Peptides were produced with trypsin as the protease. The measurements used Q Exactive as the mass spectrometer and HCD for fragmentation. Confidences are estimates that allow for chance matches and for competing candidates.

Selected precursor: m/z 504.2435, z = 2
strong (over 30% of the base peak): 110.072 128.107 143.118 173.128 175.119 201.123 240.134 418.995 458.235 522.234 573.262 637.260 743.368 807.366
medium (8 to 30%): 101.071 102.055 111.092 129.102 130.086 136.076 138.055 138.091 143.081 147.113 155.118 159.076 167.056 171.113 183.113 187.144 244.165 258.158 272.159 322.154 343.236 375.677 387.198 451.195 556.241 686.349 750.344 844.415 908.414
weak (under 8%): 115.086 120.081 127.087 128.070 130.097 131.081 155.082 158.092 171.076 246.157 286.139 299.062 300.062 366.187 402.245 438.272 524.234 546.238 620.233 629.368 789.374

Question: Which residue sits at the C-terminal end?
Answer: R = arginine.

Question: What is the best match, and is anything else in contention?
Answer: VTGLN[+0.9840]AEM[+15.9949]R [confident, 99%]

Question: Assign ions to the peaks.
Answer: 102.055 immonium E | 131.081 TG-CO internal | 143.118 GL-CO internal | 158.092 y1-NH3 | 159.076 TG internal | 171.113 GL internal | 173.128 a2 | 175.119 y1 | 183.113 b2-H2O | 201.123 b2 | 240.134 b3-H2O | 258.158 y2-CH4SO | 272.159 TGL internal | 286.139 GLN[+0.9840] internal | 322.154 y2 | 375.677 y6^2 | 387.198 y3-CH4SO | 451.195 y3 | 458.235 y4-CH4SO | 522.234 y4 | 573.262 y5-CH4SO | 620.233 y5-NH3 | 637.260 y5 | 686.349 y6-CH4SO | 743.368 y7-CH4SO | 750.344 y6 | 807.366 y7 | 844.415 y8-CH4SO | 908.414 y8